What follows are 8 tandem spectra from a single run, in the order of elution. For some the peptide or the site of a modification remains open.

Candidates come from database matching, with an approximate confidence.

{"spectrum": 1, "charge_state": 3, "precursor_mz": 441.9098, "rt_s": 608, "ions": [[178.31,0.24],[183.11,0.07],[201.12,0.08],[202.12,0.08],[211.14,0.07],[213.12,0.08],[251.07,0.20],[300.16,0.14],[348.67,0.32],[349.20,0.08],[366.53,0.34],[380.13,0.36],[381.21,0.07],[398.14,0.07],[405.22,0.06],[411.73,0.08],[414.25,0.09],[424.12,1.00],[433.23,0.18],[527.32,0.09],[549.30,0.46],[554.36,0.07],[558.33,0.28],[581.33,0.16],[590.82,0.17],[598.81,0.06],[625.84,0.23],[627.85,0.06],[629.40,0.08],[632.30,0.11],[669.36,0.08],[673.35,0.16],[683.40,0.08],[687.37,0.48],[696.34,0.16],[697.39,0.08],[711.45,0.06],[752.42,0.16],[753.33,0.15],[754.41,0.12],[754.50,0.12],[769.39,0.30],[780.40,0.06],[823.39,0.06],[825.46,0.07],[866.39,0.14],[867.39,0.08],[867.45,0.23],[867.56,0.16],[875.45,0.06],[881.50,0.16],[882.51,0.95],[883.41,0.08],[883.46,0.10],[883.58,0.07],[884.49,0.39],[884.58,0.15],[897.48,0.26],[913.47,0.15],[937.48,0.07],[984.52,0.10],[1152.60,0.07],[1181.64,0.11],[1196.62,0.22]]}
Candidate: unidentified

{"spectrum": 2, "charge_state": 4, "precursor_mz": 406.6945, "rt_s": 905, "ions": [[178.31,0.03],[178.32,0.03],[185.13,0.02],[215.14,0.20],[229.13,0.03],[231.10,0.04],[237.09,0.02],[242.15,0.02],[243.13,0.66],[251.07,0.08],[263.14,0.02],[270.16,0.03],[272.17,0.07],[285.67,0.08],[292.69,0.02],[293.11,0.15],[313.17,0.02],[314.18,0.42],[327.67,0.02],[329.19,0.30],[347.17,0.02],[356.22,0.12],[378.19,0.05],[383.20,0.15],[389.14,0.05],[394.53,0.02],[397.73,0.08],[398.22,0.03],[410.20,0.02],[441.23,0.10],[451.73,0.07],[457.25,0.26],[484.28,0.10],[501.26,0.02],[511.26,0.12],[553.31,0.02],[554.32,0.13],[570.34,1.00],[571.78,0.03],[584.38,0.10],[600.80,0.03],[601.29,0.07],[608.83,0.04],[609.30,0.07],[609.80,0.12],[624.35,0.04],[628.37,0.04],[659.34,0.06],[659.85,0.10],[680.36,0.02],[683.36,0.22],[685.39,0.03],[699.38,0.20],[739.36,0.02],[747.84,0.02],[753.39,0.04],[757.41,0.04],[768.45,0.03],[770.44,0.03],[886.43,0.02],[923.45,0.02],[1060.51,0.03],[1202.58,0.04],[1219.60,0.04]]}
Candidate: none found
Several fragments fit a peptide of similar m/z: LELQGPR [z=2] - 243.13 [b2], 272.17 [y2], 329.19 [y3], 356.22 [b3], 457.25 [y4], 484.28 [b4], 570.34 [y5], 699.38 [y6]

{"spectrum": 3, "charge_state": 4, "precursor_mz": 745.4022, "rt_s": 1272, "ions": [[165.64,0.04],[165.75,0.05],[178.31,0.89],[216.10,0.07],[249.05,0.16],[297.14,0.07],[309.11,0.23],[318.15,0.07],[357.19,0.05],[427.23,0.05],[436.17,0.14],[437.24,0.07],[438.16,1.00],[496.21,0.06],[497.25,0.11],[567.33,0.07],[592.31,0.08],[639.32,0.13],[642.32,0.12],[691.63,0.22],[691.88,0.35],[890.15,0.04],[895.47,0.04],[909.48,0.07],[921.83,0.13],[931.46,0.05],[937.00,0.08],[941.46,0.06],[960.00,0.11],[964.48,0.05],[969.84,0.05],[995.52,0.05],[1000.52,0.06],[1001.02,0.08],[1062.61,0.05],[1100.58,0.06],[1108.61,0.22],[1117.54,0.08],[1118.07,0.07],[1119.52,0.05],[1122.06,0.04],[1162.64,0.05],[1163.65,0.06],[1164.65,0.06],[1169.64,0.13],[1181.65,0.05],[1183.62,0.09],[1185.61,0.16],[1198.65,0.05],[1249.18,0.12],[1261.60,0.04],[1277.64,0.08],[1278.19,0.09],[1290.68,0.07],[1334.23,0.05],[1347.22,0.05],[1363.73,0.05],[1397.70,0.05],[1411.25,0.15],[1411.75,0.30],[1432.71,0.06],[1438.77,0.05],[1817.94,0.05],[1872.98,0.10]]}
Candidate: SQPPGTGKPIQGPTQTPQTDHAKLPLQR
Confidence: fairly high
Molecular formula: C129H212N40O41 | Theoretical neutral mass: 2977.5734 Da | Protein's organism: Homo sapiens | Order not fixed by the main ion series: S1-Q2, G5-G7, K8-I10, G12-T14, Q15-Q18, D20-K23, L24-P25
Explained peaks: 691.88 [y26(4+)+i], 1411.75 [c27(2+)+i], 691.63 [y26(4+)], 1108.61 [c11], 1185.61 [c23(2+)], 1411.25 [c27(2+)], 921.83 [y26(3+)], 1169.64 [z21(2+)], 642.32 [c7], 960.00 [c19(2+)], 1872.98 [z17+H], 1001.02 [z18(2+)+i], 1290.68 [c25(2+)], 909.48 [c18(2+)], 216.10 [b2], 1164.65 [z10+H+i], 1163.65 [z10+H], 1000.52 [z18(2+)], 1363.73 [c14], 427.23 [c4], 1347.22 [c26(2+)], 1062.61 [z9+H], 1817.94 [c18], 1162.64 [z10]

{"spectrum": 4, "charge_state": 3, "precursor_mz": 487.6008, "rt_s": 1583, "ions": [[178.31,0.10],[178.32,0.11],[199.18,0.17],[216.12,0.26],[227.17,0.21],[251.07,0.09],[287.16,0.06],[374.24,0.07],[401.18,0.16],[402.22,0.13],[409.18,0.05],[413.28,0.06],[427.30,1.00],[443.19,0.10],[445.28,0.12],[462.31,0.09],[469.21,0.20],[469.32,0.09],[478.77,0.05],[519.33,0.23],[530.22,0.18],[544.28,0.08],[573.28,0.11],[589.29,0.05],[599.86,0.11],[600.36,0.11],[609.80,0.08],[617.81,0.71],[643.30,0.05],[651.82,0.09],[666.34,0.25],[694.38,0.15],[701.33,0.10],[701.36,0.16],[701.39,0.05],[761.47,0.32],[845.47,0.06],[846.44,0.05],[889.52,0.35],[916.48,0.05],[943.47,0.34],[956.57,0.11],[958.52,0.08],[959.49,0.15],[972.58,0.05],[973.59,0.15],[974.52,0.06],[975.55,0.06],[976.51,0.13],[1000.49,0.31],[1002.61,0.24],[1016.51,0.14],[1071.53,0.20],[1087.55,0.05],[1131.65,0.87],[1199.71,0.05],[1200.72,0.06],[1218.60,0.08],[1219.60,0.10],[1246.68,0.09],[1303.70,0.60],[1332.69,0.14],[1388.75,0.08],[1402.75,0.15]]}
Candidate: LIFAGK[+114.0429]QLEDGR
Confidence: high
Molecular formula: C64H105N19O20 | Theoretical neutral mass: 1459.7783 Da | Order not fixed by the main ion series: none
Explained peaks: 1131.65 [c9], 617.81 [y10(2+)], 1303.70 [c11], 889.52 [c7], 943.47 [z7], 761.47 [c6], 1000.49 [z8], 216.12 [z2], 666.34 [z11(2+)], 1002.61 [c8], 519.33 [c5], 227.17 [b2], 1071.53 [z9], 199.18 [a2], 959.49 [y7], 1016.51 [y8], 1332.69 [z11+H], 445.28 [b4], 573.28 [z5], 701.33 [z6], 1219.60 [z10+H], 462.31 [c4], 1246.68 [c10], 609.80 [z10(2+)], 1218.60 [z10], 544.28 [y9(2+)], 374.24 [b3], 1087.55 [y9], 589.29 [y5]

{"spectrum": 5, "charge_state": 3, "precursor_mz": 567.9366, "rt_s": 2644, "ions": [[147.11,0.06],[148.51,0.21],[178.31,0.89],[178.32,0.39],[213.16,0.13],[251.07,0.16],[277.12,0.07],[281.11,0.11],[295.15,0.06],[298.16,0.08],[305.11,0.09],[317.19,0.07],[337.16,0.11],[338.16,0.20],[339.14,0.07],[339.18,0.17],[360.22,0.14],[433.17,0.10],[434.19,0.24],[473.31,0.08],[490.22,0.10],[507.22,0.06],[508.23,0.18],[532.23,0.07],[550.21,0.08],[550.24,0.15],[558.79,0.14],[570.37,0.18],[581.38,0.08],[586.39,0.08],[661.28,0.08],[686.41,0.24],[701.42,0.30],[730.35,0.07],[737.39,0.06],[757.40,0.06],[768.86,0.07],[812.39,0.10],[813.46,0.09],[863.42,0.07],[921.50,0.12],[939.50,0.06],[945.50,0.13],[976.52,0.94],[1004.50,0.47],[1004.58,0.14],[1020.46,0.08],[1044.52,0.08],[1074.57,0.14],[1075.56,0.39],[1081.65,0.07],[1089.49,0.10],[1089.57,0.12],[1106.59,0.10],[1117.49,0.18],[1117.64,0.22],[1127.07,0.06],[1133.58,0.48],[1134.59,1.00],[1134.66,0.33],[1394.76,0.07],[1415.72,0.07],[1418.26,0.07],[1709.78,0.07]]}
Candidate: unidentified

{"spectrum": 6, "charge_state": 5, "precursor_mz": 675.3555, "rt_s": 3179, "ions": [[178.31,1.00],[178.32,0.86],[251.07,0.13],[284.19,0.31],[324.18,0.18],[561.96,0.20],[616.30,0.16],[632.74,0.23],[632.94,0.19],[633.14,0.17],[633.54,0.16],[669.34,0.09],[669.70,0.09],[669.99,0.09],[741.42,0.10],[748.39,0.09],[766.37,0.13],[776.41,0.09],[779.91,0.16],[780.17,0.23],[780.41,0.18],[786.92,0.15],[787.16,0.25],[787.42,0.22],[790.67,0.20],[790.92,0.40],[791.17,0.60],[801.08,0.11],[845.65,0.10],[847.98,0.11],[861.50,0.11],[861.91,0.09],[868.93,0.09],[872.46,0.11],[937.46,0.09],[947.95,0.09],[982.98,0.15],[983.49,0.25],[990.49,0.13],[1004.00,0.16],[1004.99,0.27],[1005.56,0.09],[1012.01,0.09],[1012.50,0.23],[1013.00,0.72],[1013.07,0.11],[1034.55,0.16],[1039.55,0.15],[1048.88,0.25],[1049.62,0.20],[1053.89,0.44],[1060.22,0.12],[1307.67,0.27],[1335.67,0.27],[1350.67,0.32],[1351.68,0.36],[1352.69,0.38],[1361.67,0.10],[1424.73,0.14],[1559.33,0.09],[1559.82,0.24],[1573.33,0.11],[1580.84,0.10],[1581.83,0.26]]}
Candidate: unknown

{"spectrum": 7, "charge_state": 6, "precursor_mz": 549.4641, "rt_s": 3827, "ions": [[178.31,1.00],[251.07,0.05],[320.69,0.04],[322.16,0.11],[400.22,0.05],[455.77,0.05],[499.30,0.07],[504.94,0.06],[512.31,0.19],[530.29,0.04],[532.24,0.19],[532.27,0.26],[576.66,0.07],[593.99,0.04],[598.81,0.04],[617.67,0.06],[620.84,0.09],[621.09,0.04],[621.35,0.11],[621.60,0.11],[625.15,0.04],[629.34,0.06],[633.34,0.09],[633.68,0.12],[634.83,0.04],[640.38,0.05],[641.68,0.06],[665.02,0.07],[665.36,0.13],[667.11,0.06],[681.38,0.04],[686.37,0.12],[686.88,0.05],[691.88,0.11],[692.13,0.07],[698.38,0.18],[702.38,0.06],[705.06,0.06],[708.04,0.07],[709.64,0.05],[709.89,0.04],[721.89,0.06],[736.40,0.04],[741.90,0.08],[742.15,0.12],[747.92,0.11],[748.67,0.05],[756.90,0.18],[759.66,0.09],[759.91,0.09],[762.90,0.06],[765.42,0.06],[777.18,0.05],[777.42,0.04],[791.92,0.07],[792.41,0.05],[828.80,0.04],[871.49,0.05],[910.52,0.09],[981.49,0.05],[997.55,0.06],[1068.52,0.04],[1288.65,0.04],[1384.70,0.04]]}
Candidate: unidentified

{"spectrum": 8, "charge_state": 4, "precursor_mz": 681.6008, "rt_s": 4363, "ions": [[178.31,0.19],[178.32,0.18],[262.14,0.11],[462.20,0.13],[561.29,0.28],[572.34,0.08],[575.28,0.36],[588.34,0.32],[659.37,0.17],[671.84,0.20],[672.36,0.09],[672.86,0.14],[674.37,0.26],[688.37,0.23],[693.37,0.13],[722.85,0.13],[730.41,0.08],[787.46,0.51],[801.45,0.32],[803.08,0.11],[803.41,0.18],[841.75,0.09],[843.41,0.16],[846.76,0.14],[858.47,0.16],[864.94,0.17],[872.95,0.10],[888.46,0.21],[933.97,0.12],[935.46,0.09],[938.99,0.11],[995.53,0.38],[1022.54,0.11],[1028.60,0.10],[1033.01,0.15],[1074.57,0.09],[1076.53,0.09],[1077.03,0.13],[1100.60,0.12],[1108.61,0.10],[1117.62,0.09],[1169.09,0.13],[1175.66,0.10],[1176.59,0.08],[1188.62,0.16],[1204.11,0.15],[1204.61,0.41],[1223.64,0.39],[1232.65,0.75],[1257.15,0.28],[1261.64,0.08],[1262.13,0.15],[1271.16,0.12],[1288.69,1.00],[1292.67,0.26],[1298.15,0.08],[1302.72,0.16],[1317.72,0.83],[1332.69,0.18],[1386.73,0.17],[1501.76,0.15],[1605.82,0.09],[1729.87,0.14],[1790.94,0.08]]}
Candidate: not identified

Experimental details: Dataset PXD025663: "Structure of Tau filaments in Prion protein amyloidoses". Species: Homo sapiens. Recorded for this sample: material: frontal cortex; clinical group: Alzheimer disease; extract: sarkosyl-insoluble Tau fraction. enzyme=trypsin. Acquired on Orbitrap Fusion Lumos with EThcD.